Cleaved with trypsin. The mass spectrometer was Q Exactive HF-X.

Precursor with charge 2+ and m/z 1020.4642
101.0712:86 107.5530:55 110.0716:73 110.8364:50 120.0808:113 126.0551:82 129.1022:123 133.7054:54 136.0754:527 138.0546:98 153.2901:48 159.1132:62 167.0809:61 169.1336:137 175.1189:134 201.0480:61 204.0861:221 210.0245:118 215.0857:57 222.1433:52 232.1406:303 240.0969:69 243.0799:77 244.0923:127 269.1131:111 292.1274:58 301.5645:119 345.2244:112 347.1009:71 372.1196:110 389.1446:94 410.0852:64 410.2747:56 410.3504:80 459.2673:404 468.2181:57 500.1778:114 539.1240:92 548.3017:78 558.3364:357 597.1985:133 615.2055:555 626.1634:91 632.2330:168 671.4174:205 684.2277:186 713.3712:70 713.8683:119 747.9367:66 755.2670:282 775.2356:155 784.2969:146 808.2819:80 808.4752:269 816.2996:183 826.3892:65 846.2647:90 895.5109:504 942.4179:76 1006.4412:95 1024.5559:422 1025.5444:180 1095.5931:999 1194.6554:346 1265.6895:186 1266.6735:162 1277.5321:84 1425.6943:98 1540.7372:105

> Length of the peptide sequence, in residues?
18 residues long.

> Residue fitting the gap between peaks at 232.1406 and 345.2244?
The two peaks differ by 113.0838; this matches leucine or isoleucine (L/I), residue mass 113.0841.

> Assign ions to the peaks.
1095.5931 (y10+); 615.2055 (b5+); 895.5109 (y8+); 1024.5559 (y9+); 459.2673 (y4+); 558.3364 (y5+); 1194.6554 (y11+); 232.1406 (y2+); 808.4752 (y7+); 671.4174 (y6+); 1265.6895 (y12+); 775.2356 (b6+); 175.1189 (y1+); 597.1985 (b5-H2O+); 244.0923 (internal-QD); 713.8683 (y13++ iso1); 500.1778 (b4+); 345.2244 (y3+); 372.1196 (b3+); 1540.7372 (y14+); 846.2647 (b7+); 101.0712 (imm Q); 548.3017 (y10++); 243.0799 (b2+); 110.0716 (imm H); 347.1009 (internal-DC(cam)A); 713.3712 (y13++); 826.3892 (y15-NH3++); 215.0857 (a2+)

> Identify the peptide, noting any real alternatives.
- (pyro)-QMEQDC(cam)AVAESHLVNIGR | 0.99

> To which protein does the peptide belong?
F-actin-capping protein subunit beta (DPMN_120165, A0A9D4GMS8, Dreissena polymorpha), residues 196 to 213.